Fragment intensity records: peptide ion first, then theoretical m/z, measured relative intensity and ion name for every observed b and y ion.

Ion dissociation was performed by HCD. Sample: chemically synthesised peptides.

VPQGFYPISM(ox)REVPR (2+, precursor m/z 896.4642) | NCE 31
<peaks>
175.119 <47.0> [y1]
197.128 <23.6> [b2]
272.172 <59.1> [y2]
325.187 <10.6> [b3]
371.240 <74.0> [y3]
382.208 <10.0> [b4]
500.283 <9.6> [y4]
529.277 <36.1> [b5]
550.798 <16.8> [y9++]
632.329 <11.5> [y10++]
692.340 <53.7> [b6]
734.374 <22.6> [y12++]
760.882 <9.5> [b13++]
798.404 <13.9> [y13++]
846.930 <100.0> [y14++]
989.509 <8.2> [b9]
1100.588 <30.8> [y9]
1263.651 <7.2> [y10]
1421.688 <23.0> [b12]
1520.757 <10.5> [b13]
</peaks>

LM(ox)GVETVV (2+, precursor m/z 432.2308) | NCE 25
<peaks>
118.086 <100.0> [y1]
217.155 <17.6> [y2]
417.217 <19.3> [b4]
546.259 <17.8> [b5]
647.307 <53.4> [b6]
746.375 <14.2> [b7]
</peaks>

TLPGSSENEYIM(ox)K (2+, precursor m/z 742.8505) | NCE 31
<peaks>
147.113 <4.6> [y1]
215.139 <7.2> [b2]
294.148 <11.6> [y2]
312.192 <0.2> [b3]
407.232 <4.1> [y3]
515.232 <0.2> [y8++]
558.747 <0.4> [y9++]
570.296 <4.7> [y4]
635.785 <100.0> [y11++]
692.327 <0.9> [y12++]
699.338 <2.1> [y5]
813.381 <3.8> [y6]
942.424 <2.0> [y7]
1029.456 <2.9> [y8]
1078.469 <0.6> [b10]
1116.488 <3.9> [y9]
1173.509 <7.9> [y10]
1270.562 <9.5> [y11]
</peaks>

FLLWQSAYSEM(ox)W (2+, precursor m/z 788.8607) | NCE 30
<peaks>
205.097 <61.1> [y1]
261.160 <93.0> [b2]
352.133 <100.0> [y2]
374.244 <36.3> [b3]
481.175 <6.6> [y3]
560.323 <13.7> [b4]
568.207 <10.8> [y4]
688.382 <10.0> [b5]
731.271 <9.9> [y5]
775.414 <4.5> [b6]
802.308 <2.1> [y6]
846.451 <8.0> [b7]
889.340 <3.4> [y7]
1009.514 <5.7> [b8]
1017.398 <2.3> [y8]
1096.546 <2.4> [b9]
1203.478 <1.3> [y9]
1225.589 <2.0> [b10]
</peaks>

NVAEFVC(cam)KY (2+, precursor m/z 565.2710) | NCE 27
<peaks>
182.081 <3.9> [y1]
214.119 <40.9> [b2]
285.156 <10.1> [b3]
310.176 <9.9> [y2]
414.198 <4.9> [b4]
470.207 <18.1> [y3]
561.267 <2.8> [b5]
569.275 <9.5> [y4]
660.335 <2.1> [b6]
716.344 <19.5> [y5]
820.366 <1.3> [b7]
845.386 <19.9> [y6]
916.423 <100.0> [y7]
1015.492 <2.1> [y8]
</peaks>

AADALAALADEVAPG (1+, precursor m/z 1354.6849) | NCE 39
<peaks>
143.081 <21.5> [b2]
173.092 <5.5> [y2]
244.129 <1.3> [y3]
258.108 <81.8> [b3]
329.146 <100.0> [b4]
343.198 <9.5> [y4]
442.230 <94.2> [b5]
472.240 <3.0> [y5]
513.267 <93.6> [b6]
584.304 <58.3> [b7]
697.388 <9.6> [b8]
768.425 <1.5> [b9]
</peaks>

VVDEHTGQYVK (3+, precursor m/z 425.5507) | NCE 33
<peaks>
147.113 <100.0> [y1]
199.144 <10.4> [b2]
246.181 <37.4> [y2]
409.245 <24.3> [y3]
416.719 <56.8> [y7++]
538.754 <34.8> [y9++]
580.273 <5.9> [b5]
588.288 <32.5> [y10++]
594.325 <48.1> [y5]
695.372 <89.9> [y6]
832.431 <16.2> [y7]
1076.501 <7.1> [y9]
</peaks>

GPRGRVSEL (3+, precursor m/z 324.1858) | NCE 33
<peaks>
132.102 <52.1> [y1]
155.081 <8.8> [b2]
262.656 <100.0> [b5++]
311.183 <9.3> [b3]
312.190 <16.3> [b6++]
355.706 <73.0> [b7++]
368.204 <4.7> [b4]
420.228 <39.6> [b8++]
524.305 <2.0> [b5]
710.406 <5.8> [b7]
</peaks>

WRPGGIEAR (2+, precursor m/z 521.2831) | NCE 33
<peaks>
175.119 <21.7> [y1]
246.156 <28.8> [y2]
343.188 <37.4> [b2]
350.193 <13.4> [y7++]
398.709 <3.1> [b7++]
428.243 <5.0> [y8++]
434.227 <1.3> [b8++]
497.262 <1.0> [b4]
545.304 <2.6> [y5]
554.283 <1.8> [b5]
602.326 <3.7> [y6]
667.367 <4.9> [b6]
699.378 <100.0> [y7]
796.410 <26.1> [b7]
867.447 <10.1> [b8]
</peaks>

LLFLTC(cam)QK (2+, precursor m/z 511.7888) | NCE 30
<peaks>
147.113 <1.5> [y1]
227.175 <36.3> [b2]
275.171 <4.5> [y2]
325.171 <0.3> [y5++]
374.244 <7.3> [b3]
398.705 <3.8> [y6++]
435.202 <10.8> [y3]
455.247 <1.0> [y7++]
536.250 <33.9> [y4]
649.334 <29.9> [y5]
796.402 <100.0> [y6]
909.486 <12.1> [y7]
</peaks>

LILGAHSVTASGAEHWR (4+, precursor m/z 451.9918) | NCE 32
<peaks>
175.119 <41.2> [y1]
227.175 <62.1> [b2]
249.632 <43.0> [y3++]
305.147 <22.7> [y8+++]
314.154 <9.9> [y4++]
349.672 <25.6> [y5++]
361.198 <74.8> [y2]
378.183 <44.0> [y6++]
421.699 <69.5> [y7++]
446.550 <49.0> [y12+++]
457.217 <19.0> [y8++]
470.229 <14.7> [y13+++]
489.236 <52.1> [y14+++]
498.257 <100.0> [y3]
507.741 <27.8> [y9++]
526.931 <74.0> [y15+++]
557.275 <14.6> [y10++]
564.625 <4.3> [y16+++]
600.791 <30.9> [y11++]
627.300 <82.3> [y4]
669.321 <21.5> [y12++]
698.337 <36.8> [y5]
733.350 <33.6> [y14++]
755.358 <93.7> [y6]
789.892 <9.0> [y15++]
842.390 <97.0> [y7]
913.427 <41.4> [y8]
1014.475 <42.1> [y9]
1113.544 <9.4> [y10]
1200.576 <14.1> [y11]
</peaks>

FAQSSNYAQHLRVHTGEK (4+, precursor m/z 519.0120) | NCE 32
<peaks>
147.113 <22.5> [y1]
219.113 <37.7> [b2]
333.177 <6.8> [y3]
347.171 <5.4> [b3]
359.537 <4.8> [y9+++]
434.225 <21.5> [y4]
480.257 <5.5> [y12+++]
518.271 <22.8> [y13+++]
538.802 <39.8> [y9++]
571.283 <15.4> [y5]
576.292 <16.6> [y15+++]
602.831 <40.4> [y10++]
638.349 <100.0> [y11++]
719.881 <67.2> [y12++]
776.903 <46.8> [y13++]
820.408 <54.2> [b14++]
820.419 <54.2> [y14++]
863.935 <85.0> [y15++]
</peaks>

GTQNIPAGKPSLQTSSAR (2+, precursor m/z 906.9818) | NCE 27
<peaks>
175.119 <2.2> [y1]
287.135 <1.8> [b3]
401.178 <16.9> [b4]
514.262 <18.3> [b5]
521.268 <1.1> [y5]
650.354 <28.4> [y13++]
706.896 <5.4> [y14++]
763.918 <1.8> [y15++]
827.947 <2.0> [y16++]
946.495 <33.5> [y9]
1074.590 <1.4> [y10]
1131.612 <7.0> [y11]
1202.649 <3.9> [y12]
1299.702 <100.0> [y13]
1526.828 <1.9> [y15]
</peaks>